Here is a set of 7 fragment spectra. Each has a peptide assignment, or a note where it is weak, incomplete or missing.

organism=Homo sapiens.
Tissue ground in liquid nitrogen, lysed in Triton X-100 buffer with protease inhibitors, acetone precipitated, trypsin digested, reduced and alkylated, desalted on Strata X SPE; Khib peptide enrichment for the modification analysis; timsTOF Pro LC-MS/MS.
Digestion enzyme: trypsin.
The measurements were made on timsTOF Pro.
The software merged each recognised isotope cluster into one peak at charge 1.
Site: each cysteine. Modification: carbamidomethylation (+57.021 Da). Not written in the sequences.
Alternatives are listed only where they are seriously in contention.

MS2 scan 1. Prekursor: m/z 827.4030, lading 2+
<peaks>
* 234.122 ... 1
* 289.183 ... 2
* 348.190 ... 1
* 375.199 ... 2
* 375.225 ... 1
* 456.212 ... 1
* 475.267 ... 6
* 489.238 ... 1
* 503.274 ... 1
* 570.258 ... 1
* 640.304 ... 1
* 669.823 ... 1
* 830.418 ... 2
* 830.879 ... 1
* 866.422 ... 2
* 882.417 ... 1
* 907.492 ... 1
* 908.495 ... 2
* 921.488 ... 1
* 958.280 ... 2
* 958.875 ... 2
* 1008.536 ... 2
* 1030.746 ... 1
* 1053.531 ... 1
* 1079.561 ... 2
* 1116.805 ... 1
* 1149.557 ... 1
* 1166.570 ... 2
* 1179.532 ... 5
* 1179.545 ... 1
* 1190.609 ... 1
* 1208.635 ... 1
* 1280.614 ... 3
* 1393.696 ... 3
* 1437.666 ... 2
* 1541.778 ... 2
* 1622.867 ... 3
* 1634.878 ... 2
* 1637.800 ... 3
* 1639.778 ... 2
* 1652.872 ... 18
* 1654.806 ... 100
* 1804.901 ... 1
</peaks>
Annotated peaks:
* 475.267 = y4
* 289.183 = y3
* 375.199 = b3
* 640.304 = y12(2+)
* 234.122 = a2
* 489.238 = b4
* 1179.545 = b11
* 882.417 = y8
Suggested sequence: NFINSPVAQADWAAK, carrying a sodium ion in place of a proton (+21.982 Da) at an undetermined site
Probability: 40%

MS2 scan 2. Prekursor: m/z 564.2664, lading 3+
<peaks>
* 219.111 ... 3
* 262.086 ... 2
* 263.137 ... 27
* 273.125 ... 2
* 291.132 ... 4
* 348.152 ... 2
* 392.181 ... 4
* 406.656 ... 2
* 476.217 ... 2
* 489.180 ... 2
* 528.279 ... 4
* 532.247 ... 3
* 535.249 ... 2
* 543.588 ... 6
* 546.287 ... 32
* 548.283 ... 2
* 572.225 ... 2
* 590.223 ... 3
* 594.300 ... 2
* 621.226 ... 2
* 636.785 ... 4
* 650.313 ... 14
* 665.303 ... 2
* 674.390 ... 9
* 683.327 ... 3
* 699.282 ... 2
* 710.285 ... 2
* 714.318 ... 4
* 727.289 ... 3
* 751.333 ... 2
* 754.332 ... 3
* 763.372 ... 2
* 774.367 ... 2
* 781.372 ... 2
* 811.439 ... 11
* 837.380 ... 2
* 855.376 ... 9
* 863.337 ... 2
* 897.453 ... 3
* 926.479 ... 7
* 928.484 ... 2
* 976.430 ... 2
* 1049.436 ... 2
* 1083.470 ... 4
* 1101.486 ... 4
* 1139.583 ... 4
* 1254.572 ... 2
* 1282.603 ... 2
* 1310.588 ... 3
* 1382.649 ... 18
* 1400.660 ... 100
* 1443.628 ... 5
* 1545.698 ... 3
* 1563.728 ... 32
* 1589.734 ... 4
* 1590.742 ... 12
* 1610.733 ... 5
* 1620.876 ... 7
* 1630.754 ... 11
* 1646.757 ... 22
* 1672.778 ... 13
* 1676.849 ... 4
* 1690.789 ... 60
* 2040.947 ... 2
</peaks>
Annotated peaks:
* 1400.660 = y12
* 1690.789 = parent
* 546.287 = y5
* 1563.728 = y13
* 263.137 = a2
* 1382.649 = y12-18
* 650.313 = y11(2+)
* 811.439 = y7
* 674.390 = y6
* 926.479 = y8
* 1443.628 = b12
* 1139.583 = y10
* 528.279 = y5-18
* 392.181 = b3
* 291.132 = b2
* 1545.698 = y13-18
* 262.086 = int TC
* 665.303 = b11(2+)
* 1282.603 = y11-17
* 489.180 = int CNVD
* 273.125 = b2-18
* 863.337 = b7-17
Suggested sequence: [+26.0157]-TYTCNVDHKPSNTK
Probability: 80%

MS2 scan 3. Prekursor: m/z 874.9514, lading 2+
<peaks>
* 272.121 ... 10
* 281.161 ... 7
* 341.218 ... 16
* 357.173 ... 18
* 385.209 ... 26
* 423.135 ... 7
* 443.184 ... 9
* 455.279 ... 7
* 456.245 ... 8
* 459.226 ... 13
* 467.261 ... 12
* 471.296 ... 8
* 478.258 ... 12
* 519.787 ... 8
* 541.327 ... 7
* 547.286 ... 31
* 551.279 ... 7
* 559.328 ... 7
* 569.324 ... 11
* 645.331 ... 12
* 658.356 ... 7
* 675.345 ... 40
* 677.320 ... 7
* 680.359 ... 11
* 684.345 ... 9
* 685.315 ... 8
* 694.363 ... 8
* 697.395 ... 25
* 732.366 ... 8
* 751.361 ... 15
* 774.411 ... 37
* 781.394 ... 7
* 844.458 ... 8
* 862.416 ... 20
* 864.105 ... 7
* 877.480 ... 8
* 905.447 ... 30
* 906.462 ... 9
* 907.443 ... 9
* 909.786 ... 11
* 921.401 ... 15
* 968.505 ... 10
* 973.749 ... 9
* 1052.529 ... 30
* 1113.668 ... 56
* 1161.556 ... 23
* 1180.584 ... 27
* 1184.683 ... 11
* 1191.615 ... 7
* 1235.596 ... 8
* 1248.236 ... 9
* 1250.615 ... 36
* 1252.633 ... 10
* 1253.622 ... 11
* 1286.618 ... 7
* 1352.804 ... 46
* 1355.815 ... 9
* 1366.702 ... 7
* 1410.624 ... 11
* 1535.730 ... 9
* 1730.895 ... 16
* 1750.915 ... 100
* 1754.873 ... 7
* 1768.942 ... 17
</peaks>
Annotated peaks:
* 675.345 = y6
* 774.411 = y7
* 547.286 = y5
* 1052.529 = y9
* 905.447 = y8
* 1180.584 = y10
* 385.209 = b4
* 697.395 = b7
* 680.359 = b7-17
* 569.324 = b6
* 844.458 = b8
Suggested sequence: IVGDLAQFMVQN[+0.9840]GLSR
Probability: 40%

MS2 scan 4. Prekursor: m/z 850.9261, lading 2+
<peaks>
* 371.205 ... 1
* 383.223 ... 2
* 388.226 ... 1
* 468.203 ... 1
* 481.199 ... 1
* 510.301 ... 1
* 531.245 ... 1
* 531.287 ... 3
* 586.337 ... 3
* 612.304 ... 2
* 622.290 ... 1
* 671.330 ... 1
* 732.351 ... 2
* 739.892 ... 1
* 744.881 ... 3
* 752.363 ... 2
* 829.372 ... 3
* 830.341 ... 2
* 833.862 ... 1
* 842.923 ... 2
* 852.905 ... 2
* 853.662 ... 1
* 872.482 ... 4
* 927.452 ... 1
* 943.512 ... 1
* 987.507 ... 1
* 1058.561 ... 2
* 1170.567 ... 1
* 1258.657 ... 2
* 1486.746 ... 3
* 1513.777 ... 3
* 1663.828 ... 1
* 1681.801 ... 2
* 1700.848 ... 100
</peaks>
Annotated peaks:
* 1700.848 = parent
* 872.482 = y7
* 829.372 = b7
* 1486.746 = y12
* 531.287 = y4
* 1170.567 = b10
* 987.507 = y8
Suggested sequence: VDVERDN[+0.9840]LLDDLQR
Probability: 90%

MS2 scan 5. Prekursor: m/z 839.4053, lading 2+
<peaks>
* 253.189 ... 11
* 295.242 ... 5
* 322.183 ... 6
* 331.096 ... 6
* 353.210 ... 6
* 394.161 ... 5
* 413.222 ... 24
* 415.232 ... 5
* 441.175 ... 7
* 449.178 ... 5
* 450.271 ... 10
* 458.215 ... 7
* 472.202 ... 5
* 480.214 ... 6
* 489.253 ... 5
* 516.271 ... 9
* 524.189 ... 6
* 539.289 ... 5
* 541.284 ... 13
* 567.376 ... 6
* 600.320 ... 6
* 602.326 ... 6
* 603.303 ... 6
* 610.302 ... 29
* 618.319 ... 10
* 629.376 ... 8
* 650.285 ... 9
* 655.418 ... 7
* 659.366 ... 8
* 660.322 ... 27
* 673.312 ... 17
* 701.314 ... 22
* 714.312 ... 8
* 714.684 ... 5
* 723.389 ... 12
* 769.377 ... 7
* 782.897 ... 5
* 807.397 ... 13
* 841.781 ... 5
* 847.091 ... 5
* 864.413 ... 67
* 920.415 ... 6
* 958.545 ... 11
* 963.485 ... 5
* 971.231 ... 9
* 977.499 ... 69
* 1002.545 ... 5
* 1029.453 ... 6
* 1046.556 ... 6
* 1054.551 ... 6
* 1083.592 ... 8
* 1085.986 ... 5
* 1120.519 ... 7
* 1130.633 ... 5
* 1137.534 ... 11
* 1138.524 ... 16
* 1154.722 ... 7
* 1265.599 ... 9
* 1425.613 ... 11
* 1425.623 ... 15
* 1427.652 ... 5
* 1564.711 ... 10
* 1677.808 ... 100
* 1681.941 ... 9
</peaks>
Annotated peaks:
* 1677.808 = parent
* 977.499 = y9
* 864.413 = y8
* 660.322 = y6
* 413.222 = b3
* 701.314 = b5
* 541.284 = b4
* 807.397 = y7
* 253.189 = b2
* 1425.613 = y12
* 1137.534 = y10
* 516.271 = y4
* 1265.599 = y11
* 1120.519 = y10-17
* 603.303 = y5
* 322.183 = y2
* 489.253 = y9(2+)
Suggested sequence: [+26.0157]-LLCQCLGFGSGHFR
Probability: 85%

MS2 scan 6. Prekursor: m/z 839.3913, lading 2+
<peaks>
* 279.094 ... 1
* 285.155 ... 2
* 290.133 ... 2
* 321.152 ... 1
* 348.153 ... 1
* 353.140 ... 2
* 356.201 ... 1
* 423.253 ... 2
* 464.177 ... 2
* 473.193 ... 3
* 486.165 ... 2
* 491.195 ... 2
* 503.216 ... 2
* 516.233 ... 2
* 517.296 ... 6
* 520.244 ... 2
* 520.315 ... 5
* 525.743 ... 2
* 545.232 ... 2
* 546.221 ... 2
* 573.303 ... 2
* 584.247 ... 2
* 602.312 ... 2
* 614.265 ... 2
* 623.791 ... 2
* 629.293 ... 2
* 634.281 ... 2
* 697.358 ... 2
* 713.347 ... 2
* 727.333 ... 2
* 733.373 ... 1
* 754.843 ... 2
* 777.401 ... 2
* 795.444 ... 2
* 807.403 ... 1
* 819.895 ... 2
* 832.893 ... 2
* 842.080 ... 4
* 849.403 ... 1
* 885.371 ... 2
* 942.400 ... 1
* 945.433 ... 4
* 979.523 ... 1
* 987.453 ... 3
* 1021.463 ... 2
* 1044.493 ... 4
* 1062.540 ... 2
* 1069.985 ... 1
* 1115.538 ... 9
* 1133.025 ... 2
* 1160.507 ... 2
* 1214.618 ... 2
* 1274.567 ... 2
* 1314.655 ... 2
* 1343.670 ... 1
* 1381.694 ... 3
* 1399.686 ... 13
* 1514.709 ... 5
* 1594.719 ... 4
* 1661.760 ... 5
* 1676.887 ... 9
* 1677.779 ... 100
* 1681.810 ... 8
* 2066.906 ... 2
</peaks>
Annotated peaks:
* 1677.779 = parent
* 1399.686 = y13
* 1115.538 = y10
* 517.296 = y4
* 1514.709 = y14
* 1044.493 = y9
* 945.433 = y8
* 1381.694 = y13-18
* 634.281 = b6
* 1274.567 = b12
* 464.177 = b4
* 545.232 = b5-18
* 1214.618 = y11
* 546.221 = b5-17
* 285.155 = int GQV
* 279.094 = b2
Suggested sequence: YDGQVAVFGSDLQEK plus a sodium ion in place of a proton (+21.982 Da), site not determined
Probability: 90%

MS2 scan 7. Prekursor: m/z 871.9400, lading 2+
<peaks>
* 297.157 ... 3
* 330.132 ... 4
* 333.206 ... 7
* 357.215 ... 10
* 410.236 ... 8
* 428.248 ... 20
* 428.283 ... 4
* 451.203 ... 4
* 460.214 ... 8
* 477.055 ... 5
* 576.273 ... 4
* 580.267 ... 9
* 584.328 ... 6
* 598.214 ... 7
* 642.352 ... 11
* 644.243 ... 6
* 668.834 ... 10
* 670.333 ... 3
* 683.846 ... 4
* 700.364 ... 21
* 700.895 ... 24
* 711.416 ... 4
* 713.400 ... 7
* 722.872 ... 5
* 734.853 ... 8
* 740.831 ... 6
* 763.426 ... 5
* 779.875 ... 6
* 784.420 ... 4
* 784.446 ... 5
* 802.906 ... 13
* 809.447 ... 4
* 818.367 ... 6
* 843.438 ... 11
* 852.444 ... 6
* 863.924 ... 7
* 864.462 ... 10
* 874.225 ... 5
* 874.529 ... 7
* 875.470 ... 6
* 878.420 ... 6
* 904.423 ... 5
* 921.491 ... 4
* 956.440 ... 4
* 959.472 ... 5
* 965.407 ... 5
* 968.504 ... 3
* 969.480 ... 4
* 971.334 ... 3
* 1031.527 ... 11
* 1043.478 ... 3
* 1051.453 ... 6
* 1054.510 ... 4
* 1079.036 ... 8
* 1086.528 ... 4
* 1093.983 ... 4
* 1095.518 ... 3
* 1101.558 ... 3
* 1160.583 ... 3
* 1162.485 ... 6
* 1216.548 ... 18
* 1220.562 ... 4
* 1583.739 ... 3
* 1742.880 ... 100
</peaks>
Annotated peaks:
* 1742.880 = parent
* 700.364 = y6
* 428.248 = b4
* 1216.548 = y11
* 642.352 = b6
* 734.853 = b14(2+)
* 410.236 = b4-18
* 779.875 = y14(2+)
* 959.472 = y8
* 784.420 = b8
* 1101.558 = y10
Suggested sequence: IADKVDAAQMPQEAQK
Probability: 70%